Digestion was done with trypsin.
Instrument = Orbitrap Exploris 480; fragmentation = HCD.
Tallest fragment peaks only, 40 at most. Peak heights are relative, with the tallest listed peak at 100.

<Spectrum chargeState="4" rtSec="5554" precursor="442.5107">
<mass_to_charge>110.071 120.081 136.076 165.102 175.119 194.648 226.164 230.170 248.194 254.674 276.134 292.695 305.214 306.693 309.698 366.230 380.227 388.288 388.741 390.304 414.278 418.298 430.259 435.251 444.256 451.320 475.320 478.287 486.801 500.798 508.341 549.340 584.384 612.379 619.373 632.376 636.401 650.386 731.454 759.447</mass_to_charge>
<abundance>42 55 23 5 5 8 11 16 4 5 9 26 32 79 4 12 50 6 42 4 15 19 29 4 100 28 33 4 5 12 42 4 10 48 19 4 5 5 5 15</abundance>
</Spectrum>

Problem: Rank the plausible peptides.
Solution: (tmtpro)-IGHFQLMQGK(tmtpro), probability 0.99

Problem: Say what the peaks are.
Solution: 451.320 (y(1)), 226.164 (y(1)++), 508.341 (y(2)), 254.674 (y(2)++), 636.401 (y(3)), 418.298 (b(1)), 475.320 (b(2)), 612.379 (b(3)), 306.693 (b(3)++), 759.447 (b(4)), 380.227 (b(4)++), 444.256 (b(5)++), 500.798 (b(6)++), 619.373 (y(3)-NH3), 435.251 (b(5)-H2O++), 390.304 (a(1)), 584.384 (a(3)), 731.454 (a(4)), 276.134 (int(FQ)), 110.071 (Imm-H), 120.081 (Imm-F), 305.214 (whole tag)

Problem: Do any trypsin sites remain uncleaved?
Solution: It has none.

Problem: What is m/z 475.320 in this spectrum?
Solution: m/z 475.320 is labelled b(2), which refers to the first 2 residues (IG), charge 1+.

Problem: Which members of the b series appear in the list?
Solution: b1, b2, b3, b4, b5 and b6.